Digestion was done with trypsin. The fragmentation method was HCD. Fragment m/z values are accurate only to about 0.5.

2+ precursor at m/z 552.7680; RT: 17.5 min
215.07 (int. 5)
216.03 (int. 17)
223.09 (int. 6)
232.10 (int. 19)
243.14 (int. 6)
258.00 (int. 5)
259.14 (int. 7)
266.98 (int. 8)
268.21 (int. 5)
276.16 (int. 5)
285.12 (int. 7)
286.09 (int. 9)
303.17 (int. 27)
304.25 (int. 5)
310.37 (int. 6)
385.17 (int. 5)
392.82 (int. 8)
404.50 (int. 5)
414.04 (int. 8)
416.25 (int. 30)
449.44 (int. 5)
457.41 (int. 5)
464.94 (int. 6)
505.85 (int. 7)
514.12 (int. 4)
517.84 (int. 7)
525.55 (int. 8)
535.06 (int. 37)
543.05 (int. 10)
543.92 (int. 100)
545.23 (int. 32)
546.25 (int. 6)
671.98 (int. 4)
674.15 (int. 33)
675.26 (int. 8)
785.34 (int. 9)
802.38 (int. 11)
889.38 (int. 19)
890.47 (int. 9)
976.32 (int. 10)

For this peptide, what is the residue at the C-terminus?
That is arginine (R).

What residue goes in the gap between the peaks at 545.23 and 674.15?
Gap of 128.92 observed, consistent with residue mass 129.04 for glutamate (E).

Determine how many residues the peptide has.
Its length is 10 residues.

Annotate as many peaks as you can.
* 215.07 = y2-NH3
* 216.03 = b2
* 232.10 = y2
* 286.09 = b3-NH3 or y3-NH3
* 303.17 = y3 or b3
* 414.04 = b4-NH3
* 416.25 = y4
* 543.92 = prec-H2O(2+)
* 545.23 = y5
* 546.25 = y5 M+1
* 674.15 = y6
* 675.26 = y6 M+1
* 785.34 = b7-NH3 or y7-NH3
* 802.38 = y7
* 889.38 = y8
* 890.47 = y8 M+1
* 976.32 = y9

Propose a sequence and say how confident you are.
  QSSQEELAGR [confident]

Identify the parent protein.
2-methylisocitrate lyase (mmgF, P54528), residues 8 to 17.

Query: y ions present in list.
y2, y4, y5, y6, y7, y8 and y9.